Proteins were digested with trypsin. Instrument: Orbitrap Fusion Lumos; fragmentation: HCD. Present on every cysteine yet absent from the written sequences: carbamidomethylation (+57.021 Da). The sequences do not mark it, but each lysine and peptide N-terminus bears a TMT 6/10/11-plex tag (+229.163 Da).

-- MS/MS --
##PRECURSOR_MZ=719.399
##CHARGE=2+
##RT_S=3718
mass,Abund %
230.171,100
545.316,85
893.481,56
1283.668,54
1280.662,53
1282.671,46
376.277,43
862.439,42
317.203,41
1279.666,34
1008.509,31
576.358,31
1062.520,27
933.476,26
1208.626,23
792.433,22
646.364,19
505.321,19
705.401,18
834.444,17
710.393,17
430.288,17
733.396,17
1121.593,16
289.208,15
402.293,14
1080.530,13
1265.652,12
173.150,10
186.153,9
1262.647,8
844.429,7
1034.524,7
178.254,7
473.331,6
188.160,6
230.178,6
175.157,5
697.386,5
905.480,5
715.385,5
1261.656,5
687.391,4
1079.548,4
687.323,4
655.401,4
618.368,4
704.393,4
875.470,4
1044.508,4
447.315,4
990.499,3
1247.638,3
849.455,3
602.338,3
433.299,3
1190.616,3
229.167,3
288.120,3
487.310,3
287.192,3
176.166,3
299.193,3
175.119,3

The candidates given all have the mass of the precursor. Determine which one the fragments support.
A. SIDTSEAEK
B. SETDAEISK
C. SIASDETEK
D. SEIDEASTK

A

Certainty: firm
Fragment matches:
230.171 cleaved tag
288.120 internal-SEA
289.208 a1
317.203 b1
376.277 y1
402.293 a2
430.288 b2
487.310 y2-H2O
505.321 y2
545.316 b3
576.358 y3
618.368 a4
646.364 b4
687.391 y4-H2O
705.401 y4
710.393 parent-H2O²⁺
715.385 b5-H2O
733.396 b5
792.433 y5
834.444 a6
844.429 b6-H2O
862.439 b6
875.470 y6-H2O
893.481 y6
905.480 a7
933.476 b7
990.499 y7-H2O
1008.509 y7
1034.524 a8
1044.508 b8-H2O
1062.520 b8
1121.593 y8